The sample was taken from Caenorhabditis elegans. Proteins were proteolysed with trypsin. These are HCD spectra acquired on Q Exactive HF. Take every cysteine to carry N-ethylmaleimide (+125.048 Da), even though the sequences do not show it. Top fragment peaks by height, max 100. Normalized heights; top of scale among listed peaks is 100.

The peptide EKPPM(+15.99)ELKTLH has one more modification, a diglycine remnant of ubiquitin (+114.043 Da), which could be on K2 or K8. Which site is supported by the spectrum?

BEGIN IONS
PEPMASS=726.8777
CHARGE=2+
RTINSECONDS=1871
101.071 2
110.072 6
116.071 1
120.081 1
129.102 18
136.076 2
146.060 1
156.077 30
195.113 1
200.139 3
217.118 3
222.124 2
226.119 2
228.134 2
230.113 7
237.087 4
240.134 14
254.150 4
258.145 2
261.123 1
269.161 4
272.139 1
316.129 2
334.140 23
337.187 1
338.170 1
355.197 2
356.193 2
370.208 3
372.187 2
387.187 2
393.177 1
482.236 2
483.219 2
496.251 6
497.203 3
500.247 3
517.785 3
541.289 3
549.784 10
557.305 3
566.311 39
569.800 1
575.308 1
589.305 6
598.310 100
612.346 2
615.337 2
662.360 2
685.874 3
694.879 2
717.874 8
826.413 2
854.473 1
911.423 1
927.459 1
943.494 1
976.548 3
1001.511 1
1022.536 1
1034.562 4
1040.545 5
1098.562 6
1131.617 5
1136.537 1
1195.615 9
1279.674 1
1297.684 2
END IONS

K8 fits y8^2 at 549.784, y9^2 at 598.310 and y9 at 1195.615; the alternative, K2, fails to. The modification resides on K8; written in full, EKPPM(+15.99)ELK(+114.04)TLH.

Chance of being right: 98%
Annotated peaks:
110.072: imm. H
156.077: y1
195.113: internal-PP
240.134: b2-H2O
258.145: b2
269.161: y2
337.187: b3-H2O
338.170: b3-NH3
355.197: b3
370.208: y3
517.785: y8-CH4SO^2
549.784: y8^2
566.311: y9-CH4SO^2
589.305: y9-H2O^2
598.310: y9^2
612.346: y4
662.360: y10^2
694.879: parent-CH4SO^2
717.874: parent-H2O^2
826.413: internal-PPM(+15.99)ELK(+114.04)
854.473: y6
1001.511: y7
1034.562: y8-CH4SO
1098.562: y8
1131.617: y9-CH4SO
1195.615: y9
1279.674: b10-H2O
1297.684: b10